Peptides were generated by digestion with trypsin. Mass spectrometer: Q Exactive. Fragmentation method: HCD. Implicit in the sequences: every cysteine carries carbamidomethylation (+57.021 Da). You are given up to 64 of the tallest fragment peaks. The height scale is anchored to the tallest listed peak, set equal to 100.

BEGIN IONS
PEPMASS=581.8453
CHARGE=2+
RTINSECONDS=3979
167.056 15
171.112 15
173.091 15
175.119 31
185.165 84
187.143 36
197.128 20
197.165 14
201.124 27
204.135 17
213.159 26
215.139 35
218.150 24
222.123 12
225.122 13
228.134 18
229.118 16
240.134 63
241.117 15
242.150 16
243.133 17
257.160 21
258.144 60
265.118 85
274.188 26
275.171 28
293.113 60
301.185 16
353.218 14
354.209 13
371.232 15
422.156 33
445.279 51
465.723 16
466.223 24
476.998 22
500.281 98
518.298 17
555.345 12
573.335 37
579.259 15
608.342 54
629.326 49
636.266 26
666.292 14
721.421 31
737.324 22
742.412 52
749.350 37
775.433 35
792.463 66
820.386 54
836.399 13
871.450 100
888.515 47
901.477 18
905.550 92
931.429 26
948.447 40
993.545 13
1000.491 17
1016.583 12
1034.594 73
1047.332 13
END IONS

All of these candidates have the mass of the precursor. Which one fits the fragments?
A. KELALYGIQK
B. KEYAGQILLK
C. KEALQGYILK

A = KELALYGIQK. Matching the b and y ions to the spectrum gives 13 for A, 4 for B and 5 for C.

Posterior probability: 99%
Annotated peaks: 240.134 b2-H2O, 241.117 b2-NH3, 257.160 y2-H2O, 258.144 b2, 275.171 y2, 353.218 b3-H2O, 354.209 b3-NH3, 371.232 b3, 445.279 y4, 500.281 b9-NH3++, 555.345 b5, 573.335 precursor-NH3++, 608.342 y5, 721.421 y6, 775.433 b7, 792.463 y7, 888.515 b8, 905.550 y8, 1016.583 b9, 1034.594 y9